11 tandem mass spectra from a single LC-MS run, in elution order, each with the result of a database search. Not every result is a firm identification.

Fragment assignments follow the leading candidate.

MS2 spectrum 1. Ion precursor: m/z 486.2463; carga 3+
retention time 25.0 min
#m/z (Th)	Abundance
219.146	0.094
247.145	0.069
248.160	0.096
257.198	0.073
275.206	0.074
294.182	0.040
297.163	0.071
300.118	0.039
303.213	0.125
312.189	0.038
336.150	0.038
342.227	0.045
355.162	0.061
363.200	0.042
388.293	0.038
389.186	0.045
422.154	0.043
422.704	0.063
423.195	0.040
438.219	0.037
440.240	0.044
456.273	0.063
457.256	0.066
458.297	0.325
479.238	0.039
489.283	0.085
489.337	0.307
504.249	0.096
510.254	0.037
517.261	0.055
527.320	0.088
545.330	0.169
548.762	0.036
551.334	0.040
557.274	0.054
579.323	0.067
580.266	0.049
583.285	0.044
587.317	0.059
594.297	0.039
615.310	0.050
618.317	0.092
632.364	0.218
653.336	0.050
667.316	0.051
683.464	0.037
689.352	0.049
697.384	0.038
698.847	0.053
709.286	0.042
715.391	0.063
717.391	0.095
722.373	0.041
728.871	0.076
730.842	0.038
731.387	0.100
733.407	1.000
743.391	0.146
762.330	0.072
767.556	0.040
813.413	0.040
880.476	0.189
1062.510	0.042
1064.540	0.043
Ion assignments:
y2+	303.213
y4+	489.283
b5+	510.254
y5+	618.317
y6+	717.391
p++	728.871
y9+	1062.510
Best match: PTPVDTEVEADKR
ID confidence: 80%
Not ruled out: another sequence or form, probability 20%

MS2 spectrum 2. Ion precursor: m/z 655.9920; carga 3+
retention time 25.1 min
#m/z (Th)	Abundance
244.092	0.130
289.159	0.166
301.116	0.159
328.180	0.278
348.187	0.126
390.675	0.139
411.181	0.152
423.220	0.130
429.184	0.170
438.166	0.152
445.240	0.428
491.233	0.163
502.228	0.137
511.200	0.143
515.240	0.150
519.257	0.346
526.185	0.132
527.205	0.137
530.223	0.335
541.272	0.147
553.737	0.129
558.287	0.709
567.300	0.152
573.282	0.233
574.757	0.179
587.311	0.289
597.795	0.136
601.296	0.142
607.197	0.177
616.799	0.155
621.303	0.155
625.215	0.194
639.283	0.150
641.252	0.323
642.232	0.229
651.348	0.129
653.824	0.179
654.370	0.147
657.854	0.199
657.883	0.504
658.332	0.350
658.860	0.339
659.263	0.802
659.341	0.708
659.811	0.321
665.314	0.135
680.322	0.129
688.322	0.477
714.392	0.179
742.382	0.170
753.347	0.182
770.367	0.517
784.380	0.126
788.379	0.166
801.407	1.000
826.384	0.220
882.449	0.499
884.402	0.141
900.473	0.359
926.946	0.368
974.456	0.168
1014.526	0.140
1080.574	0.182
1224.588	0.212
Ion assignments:
y4+	348.187
y5+	445.240
y7+	688.322
y8-NH3+	784.380
y8+	801.407
y9+	900.473
y10+	1014.526
Best match: ATMGERYAANVIDQPGGSK as its M+1 isotope
ID confidence: 80%
Not ruled out: another sequence or form, probability 20%
Further peaks fit a co-eluting peptide: LSIQYHPDKNPDPEANK [z=3] - y5+ 558.287, b6+ 742.382, y7+ 770.367, y11+ 1224.588

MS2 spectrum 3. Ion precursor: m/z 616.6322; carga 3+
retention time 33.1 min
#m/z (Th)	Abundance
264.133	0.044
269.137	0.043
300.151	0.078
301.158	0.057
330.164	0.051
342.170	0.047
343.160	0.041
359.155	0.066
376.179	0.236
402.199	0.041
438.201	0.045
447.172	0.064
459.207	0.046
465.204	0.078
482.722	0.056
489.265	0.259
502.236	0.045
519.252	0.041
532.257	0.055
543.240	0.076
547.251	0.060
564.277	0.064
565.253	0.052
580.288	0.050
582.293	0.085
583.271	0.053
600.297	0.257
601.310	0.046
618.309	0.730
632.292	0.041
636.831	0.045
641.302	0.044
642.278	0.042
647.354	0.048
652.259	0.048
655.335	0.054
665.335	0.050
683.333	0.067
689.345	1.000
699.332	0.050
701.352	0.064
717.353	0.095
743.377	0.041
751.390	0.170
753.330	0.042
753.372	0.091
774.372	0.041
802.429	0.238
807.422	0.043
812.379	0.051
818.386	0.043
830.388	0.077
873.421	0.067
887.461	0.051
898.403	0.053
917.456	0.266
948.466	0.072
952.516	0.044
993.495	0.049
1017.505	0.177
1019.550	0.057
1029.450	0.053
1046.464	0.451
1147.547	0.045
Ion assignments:
b2+	300.151
int(VTE)	330.164
b6-H2O++	342.170
int(IND)	343.160
y3-NH3+	359.155
y3+	376.179
int(SNVT)	402.199
int(TETD)	447.172
int(ETDI)	459.207
y4+	489.265
b5-H2O+	582.293
b5-NH3+	583.271
b5+	600.297
y5+	618.309
y12-H2O++	665.335
b6-H2O+	683.333
y6+	689.345
b6+	701.352
y7+	802.429
b7-H2O+	812.379
b7+	830.388
y8+	917.456
b9+	1046.464
y10+	1147.547
Best match: (ac)-EKSNVTETDIAEINDK
ID confidence: 75%
Not ruled out: another sequence or form, probability 25%

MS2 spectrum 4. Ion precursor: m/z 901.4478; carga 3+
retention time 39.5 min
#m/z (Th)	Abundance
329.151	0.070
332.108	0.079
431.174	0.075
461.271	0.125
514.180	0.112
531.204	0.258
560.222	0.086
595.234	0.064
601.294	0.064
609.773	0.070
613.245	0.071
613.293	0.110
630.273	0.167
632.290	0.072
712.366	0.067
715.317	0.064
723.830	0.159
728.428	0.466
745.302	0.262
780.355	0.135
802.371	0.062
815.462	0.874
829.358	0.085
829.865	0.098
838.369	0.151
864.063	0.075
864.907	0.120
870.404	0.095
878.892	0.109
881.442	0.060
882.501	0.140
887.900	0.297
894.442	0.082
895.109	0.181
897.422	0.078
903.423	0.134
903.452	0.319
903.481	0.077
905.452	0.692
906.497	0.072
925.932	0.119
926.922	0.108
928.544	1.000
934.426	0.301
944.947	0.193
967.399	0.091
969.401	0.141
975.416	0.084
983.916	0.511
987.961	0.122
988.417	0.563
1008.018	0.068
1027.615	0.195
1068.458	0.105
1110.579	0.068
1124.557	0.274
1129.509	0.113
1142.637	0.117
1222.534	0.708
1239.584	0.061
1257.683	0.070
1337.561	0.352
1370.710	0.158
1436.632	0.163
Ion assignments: no ion series assigned
Best match: no peptide assigned

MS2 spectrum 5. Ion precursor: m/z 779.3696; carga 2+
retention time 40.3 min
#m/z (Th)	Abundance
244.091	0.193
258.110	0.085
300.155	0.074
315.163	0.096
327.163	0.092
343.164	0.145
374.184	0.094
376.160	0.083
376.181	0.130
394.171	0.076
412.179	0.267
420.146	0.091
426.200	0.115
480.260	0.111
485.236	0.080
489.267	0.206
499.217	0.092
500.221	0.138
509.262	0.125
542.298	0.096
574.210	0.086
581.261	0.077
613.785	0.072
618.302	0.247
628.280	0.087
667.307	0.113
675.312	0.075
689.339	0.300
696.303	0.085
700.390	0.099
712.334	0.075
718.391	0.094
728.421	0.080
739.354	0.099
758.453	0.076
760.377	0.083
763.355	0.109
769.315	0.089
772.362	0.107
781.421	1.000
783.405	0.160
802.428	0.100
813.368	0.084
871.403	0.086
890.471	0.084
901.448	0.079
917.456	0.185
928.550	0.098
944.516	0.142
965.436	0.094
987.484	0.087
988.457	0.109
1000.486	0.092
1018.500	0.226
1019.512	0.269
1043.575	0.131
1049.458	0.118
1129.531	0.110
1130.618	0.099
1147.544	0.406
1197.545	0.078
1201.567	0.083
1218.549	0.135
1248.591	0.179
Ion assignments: no ion series assigned
Best match: not identified

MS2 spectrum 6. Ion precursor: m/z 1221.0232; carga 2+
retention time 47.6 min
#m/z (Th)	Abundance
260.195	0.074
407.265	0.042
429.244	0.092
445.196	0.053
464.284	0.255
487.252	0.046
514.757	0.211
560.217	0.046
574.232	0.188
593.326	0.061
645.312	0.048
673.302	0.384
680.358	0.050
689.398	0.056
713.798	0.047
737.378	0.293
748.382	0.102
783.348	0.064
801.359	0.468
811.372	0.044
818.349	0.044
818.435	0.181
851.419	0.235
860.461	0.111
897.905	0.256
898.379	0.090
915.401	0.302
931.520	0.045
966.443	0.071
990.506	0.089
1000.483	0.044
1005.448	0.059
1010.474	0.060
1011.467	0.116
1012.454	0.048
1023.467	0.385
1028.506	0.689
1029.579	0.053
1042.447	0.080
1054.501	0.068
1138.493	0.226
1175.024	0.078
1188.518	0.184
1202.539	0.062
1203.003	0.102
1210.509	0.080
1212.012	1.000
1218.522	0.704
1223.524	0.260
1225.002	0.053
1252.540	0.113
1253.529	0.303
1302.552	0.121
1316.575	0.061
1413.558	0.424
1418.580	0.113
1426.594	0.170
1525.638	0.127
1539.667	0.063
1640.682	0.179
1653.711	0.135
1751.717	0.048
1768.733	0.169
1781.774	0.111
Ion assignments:
y2+	260.195
y3+	407.265
b4+	445.196
y4+	464.284
b5+	574.232
y5+	593.326
b6+	673.302
y6+	680.358
y7+	737.378
b7-H2O+	783.348
b7+	801.359
y8+	851.419
b8-NH3+	898.379
b8+	915.401
y9+	966.443
y10-H2O+	1005.448
b9-H2O+	1010.474
b9-NH3+	1011.467
y10+	1023.467
y19++	1042.447
y11+	1138.493
b10+	1188.518
p-H2O++	1212.012
y12+	1253.529
y13+	1413.558
b12+	1418.580
y15+	1640.682
y16-NH3+	1751.717
y16+	1768.733
Best match: LDESEVQNLC(cam)N(deam)DGDNGSEGFIK
ID confidence: 99%

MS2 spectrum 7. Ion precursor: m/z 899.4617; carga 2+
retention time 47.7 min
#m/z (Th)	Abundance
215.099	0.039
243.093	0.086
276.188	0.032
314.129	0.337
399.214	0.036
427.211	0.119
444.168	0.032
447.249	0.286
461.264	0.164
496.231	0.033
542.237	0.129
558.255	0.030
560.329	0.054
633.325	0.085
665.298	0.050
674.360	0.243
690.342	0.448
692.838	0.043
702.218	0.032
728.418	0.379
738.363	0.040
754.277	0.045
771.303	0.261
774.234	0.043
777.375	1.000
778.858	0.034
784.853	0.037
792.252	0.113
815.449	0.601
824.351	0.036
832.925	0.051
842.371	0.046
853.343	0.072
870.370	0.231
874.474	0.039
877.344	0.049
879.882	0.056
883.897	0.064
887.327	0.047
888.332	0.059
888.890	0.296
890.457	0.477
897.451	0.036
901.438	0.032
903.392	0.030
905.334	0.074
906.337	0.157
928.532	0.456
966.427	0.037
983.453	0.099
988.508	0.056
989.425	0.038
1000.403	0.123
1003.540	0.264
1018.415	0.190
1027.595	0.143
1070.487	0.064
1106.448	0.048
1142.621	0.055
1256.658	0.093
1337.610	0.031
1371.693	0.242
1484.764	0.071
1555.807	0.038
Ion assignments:
a2+	215.099
b2+	243.093
b3+	314.129
a4+	399.214
b4+	427.211
int(DNDV)	444.168
y5+	461.264
b5+	542.237
y6+	560.329
y8+	728.418
b7-NH3+	754.277
b7+	771.303
y9+	815.449
a8+	842.371
b8-NH3+	853.343
b8+	870.370
y10+	928.532
b9-NH3+	966.427
b9+	983.453
y11+	1027.595
b10+	1070.487
y12+	1142.621
y13+	1256.658
y14+	1371.693
y15+	1484.764
y16+	1555.807
Best match: (+26)-SEAIDNDVISPAVGSGIK
ID confidence: 70%
Not ruled out: another sequence or form, probability 30%

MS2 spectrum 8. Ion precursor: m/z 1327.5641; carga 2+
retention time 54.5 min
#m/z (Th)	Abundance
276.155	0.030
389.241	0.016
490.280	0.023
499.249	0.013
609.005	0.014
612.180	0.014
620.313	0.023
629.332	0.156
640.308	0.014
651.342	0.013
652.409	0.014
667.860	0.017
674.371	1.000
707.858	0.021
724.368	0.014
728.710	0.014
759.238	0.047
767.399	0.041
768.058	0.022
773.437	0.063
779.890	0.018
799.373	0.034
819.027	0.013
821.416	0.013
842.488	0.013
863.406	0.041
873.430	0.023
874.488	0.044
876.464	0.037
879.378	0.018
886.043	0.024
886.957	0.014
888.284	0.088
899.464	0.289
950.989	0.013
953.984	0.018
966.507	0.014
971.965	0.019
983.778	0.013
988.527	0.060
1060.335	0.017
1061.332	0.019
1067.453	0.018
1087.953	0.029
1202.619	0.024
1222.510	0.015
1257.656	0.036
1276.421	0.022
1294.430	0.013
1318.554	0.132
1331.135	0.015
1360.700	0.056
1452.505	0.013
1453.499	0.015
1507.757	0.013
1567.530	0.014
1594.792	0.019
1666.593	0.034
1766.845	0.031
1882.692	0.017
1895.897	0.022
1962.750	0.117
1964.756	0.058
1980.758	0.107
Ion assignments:
y2+	276.155
y3+	389.241
y4+	490.280
b5+	612.180
y6+	674.371
b6+	759.238
y7+	773.437
y8+	874.488
b7+	888.284
y9+	988.527
b9+	1060.335
b9+ M+1	1061.332
y11+	1202.619
b11-H2O+	1276.421
b11+	1294.430
p-H2O++	1318.554
y13+	1360.700
b13+	1452.505
b13+ M+1	1453.499
y14+	1507.757
b14+	1567.530
y15+	1594.792
b15+	1666.593
y17+	1766.845
y18+	1895.897
b18-H2O+	1962.750
b18+	1980.758
Best match: VC(triox)NSC(cam)FEGDSFGTDVNTVPSTIEK
ID confidence: 85%
Not ruled out: another sequence or form, probability 15%

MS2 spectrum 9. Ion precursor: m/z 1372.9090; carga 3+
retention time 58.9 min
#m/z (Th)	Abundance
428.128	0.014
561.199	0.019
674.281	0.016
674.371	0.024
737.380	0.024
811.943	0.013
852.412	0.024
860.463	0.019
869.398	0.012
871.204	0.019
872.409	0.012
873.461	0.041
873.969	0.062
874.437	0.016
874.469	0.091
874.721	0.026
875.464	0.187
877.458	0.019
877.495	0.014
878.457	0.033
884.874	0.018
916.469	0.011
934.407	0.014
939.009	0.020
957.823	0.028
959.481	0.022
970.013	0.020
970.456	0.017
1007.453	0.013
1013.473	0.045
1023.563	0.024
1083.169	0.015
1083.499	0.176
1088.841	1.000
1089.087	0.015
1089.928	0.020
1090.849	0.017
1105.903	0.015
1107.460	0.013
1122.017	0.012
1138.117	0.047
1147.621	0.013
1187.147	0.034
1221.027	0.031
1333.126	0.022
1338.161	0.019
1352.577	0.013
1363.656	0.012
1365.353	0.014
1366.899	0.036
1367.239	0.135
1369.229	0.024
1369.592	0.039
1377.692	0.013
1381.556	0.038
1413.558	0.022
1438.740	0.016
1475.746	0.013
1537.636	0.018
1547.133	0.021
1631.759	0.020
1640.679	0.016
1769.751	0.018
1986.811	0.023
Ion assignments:
b5+	561.199
b6+	674.281
y7+	737.380
y8+	852.412
y16++	884.874
y17++	934.407
y22++	1221.027
b23++	1352.577
p-H2O+++	1366.899
p-NH3+++	1367.239
y24-NH3++	1369.592
y13+	1413.558
b26++	1547.133
y15+	1640.679
y31-H2O++	1769.751
Best match: DGC(cam)EVINNEDSEWKLDESEVQNLC(cam)NDGDN(deam)GSEGFIK
ID confidence: 85%
Not ruled out: another sequence or form, probability 15%

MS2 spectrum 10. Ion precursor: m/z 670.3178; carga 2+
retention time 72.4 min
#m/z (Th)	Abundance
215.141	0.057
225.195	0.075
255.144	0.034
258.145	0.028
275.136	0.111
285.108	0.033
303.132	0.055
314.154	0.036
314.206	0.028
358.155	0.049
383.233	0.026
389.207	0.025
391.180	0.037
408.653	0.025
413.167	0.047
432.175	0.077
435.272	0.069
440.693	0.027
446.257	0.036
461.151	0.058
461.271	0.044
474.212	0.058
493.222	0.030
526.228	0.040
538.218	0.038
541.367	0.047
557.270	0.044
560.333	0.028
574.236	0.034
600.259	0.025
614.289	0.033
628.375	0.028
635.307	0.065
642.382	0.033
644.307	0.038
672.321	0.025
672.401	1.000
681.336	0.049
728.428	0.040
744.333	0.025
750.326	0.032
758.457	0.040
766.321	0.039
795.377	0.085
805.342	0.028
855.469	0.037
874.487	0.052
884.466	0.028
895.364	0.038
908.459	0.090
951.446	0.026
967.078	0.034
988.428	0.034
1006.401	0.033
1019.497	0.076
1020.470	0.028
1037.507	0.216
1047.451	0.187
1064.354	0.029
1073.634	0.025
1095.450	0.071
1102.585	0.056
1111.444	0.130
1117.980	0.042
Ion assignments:
a2+	275.136
b2+	303.132
b3+	432.175
y3+	435.272
y5+	681.336
y6+	795.377
y7+	908.459
y8-H2O+	1019.497
y8-NH3+	1020.470
y8+	1037.507
Best match: (+26)-FEELNMDLFR
ID confidence: 85%
Not ruled out: another sequence or form, probability 15%

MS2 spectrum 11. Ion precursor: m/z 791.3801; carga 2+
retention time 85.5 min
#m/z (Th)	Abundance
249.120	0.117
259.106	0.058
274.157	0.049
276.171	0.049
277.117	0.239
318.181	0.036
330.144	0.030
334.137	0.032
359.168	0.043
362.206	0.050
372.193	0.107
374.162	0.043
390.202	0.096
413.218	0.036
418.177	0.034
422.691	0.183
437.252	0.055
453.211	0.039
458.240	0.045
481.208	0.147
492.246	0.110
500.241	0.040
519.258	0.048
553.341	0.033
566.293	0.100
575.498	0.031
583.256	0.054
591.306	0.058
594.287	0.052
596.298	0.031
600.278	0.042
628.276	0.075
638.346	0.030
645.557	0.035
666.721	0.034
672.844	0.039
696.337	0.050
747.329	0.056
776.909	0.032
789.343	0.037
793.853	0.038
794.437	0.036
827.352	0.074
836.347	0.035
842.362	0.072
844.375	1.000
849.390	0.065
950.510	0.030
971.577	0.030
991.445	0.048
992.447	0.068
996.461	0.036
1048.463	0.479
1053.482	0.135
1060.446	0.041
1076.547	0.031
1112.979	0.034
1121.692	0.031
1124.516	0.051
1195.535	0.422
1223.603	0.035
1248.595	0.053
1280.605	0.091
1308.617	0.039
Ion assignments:
a2+	274.157
y2+	276.171
b3+	359.168
b4+	458.240
y5+	591.306
y7+	849.390
b9+	991.445
y8+	996.461
y9+	1053.482
y10+	1124.516
y11+	1223.603
y12+	1280.605
Best match: (+26)-QFGVAGFEESVETR
ID confidence: 40%
Not ruled out: another sequence or form, probability 60%

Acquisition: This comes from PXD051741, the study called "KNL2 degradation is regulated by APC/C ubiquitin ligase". Taxon: Arabidopsis thaliana. The study asks how the kinetochore protein KNL2 is degraded in Arabidopsis and tests the role of the APC/C ubiquitin ligase. Tagged KNL2 was affinity-purified from Arabidopsis suspension cells, and the co-purified proteins were identified by gel-based LC-MS/MS to find interaction partners, including ubiquitin-pathway proteins. Recorded for this sample: extract: IgG bead affinity purification, in-gel tryptic digest. Cleaved with trypsin. The measurements were made on maXis.